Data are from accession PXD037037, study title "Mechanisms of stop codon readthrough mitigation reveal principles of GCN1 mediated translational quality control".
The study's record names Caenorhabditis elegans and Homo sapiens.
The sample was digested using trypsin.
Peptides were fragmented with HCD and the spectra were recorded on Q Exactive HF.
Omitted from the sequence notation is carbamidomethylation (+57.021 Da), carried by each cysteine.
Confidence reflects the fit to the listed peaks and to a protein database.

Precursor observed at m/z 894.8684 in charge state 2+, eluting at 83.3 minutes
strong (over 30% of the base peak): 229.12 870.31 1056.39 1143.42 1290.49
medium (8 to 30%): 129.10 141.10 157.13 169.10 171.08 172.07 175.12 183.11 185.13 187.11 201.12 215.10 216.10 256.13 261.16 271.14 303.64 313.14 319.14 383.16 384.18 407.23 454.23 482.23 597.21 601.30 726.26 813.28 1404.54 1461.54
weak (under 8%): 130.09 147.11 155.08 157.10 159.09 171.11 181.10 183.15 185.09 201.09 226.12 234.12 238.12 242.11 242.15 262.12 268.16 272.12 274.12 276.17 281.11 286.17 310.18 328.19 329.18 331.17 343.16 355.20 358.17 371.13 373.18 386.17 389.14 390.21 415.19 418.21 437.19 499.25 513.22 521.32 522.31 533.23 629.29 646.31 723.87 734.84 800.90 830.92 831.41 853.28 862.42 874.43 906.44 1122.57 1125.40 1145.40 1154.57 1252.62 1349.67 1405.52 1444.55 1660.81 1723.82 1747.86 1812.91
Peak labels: none
Match: unknown
Observed mass: 1787.722 Da